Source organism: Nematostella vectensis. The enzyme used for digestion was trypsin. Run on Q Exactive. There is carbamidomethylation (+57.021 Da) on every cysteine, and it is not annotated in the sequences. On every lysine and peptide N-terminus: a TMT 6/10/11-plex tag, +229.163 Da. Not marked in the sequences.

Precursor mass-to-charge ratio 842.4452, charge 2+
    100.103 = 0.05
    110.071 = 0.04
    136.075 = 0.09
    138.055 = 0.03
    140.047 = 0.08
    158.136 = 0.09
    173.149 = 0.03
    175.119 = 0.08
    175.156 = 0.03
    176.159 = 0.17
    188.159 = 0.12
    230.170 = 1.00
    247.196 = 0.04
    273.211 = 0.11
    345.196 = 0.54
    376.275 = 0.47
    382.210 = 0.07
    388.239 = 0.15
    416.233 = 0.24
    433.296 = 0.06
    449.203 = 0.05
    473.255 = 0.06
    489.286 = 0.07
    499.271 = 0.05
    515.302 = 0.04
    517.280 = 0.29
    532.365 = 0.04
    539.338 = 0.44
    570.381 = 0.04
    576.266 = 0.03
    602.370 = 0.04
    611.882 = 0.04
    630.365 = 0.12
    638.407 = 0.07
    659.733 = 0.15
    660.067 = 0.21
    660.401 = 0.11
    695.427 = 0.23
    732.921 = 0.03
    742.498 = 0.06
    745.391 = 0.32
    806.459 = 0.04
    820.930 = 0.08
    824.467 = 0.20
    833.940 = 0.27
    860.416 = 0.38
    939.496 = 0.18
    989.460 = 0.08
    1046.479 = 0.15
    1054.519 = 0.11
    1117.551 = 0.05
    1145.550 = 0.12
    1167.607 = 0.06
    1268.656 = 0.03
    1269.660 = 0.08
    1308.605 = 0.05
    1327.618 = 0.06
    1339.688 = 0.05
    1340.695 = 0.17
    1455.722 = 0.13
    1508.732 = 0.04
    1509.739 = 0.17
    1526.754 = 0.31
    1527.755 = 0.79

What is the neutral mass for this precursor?
1682.876 Da, which is the difference m/z − 1.00728 multiplied by 2.

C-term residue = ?
K (lysine).

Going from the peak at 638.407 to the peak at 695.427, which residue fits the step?
gap=57.020; residue=glycine (G); residue mass=57.021

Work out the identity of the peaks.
{"y1": 376.275, "y2": 539.338, "y3": 638.407, "y4": 695.427, "y5": 824.467, "y6": 939.496, "y7": 1054.519, "y8": 1167.607, "y9": 1268.656, "y10": 1339.688, "b1": 345.196, "b2": 416.233, "b3": 517.280, "b4": 630.365, "b5": 745.391, "b6": 860.416, "b7": 989.460, "b8": 1046.479, "b9": 1145.550, "b10": 1308.605, "y5-H2O": 806.459, "b3-H2O": 499.271, "a2": 388.239, "a3": 489.286, "a4": 602.370, "a9": 1117.551, "int EGVY": 449.203, "Y immonium": 136.075, "cleaved tag": 230.170}

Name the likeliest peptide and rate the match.
DATLDDEGVYK, 0.99

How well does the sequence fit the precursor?
That is an error of -0.6 ppm, since the calculated m/z is 842.4457.